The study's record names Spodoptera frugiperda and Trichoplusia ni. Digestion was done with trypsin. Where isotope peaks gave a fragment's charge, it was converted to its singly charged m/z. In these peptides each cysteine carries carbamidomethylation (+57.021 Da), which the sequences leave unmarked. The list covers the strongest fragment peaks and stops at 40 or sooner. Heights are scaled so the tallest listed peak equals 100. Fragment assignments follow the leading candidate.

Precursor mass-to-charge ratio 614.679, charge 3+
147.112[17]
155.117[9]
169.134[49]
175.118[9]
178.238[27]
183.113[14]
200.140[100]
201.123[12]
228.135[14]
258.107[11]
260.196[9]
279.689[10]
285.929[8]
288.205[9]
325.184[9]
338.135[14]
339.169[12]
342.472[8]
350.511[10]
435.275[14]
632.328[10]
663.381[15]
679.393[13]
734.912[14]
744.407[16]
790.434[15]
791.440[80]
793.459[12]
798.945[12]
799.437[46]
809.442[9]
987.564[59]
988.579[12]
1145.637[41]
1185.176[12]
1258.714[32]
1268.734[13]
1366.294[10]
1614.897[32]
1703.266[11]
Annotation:
147.112  y1
260.196  y2
1145.637  y10
1258.714  y11
679.393  y12^2
1614.897  y14
228.135  b2
734.912  y13-18^2
798.945  y14-18^2
799.437  y14-17^2
339.169  b3-17
200.140  a2
258.107  int QE
Matches:
* NLQEVLGDEKLTEILK (high, 90%)
Modifications: none | Molecular formula: C81H140N20O28 | Share of listed intensity explained: 42% | Backbone bonds with an ion: 6 of 15 | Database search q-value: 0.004 | Protein's organism: Trichoplusia ni | Measured neutral mass: 1841.015 Da